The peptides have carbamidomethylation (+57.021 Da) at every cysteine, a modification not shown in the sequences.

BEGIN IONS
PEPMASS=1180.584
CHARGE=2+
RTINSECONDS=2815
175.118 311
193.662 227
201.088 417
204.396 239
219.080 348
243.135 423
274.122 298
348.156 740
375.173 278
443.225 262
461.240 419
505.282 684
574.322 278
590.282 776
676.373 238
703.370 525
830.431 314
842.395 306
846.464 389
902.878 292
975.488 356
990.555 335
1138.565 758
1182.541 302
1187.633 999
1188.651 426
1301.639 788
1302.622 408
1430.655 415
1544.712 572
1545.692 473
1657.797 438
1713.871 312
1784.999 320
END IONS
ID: EAFIELLNEYYENNILNMK
Match confidence: 99%
Mods: none
Theoretical neutral mass: 2359.1406 Da
Share of listed intensity explained: 56%
Cleavages seen: 12 of 18
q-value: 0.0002
Neutral mass: 2359.153 Da
Residues whose order the peaks leave open: E1-A2, N13-I15, L16-K19
Marked peaks: y10+ = 1301.639; b5+ = 590.282; y9+ = 1138.565; b3+ = 348.156; y4+ = 505.282; y12+ = 1544.712; b6+ = 703.370; y13+ = 1657.797; internal IE = 243.135; b4+ = 461.240; b2+ = 201.088; y11+ = 1430.655; y7+ = 846.464; y8+ = 975.488; y3-NH3+ = 375.173; b4-H2O+ = 443.225

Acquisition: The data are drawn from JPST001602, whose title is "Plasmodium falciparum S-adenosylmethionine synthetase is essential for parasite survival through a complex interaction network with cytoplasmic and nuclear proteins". The sample: organism: Plasmodium falciparum; strain: NF54; extract: streptavidin pull-down of biotinylated proteins; method: nanoLC-MS/MS Orbitrap Exploris 480 DDA positive mode. The proteins underwent trypsin digestion. Fragmentation = HCD.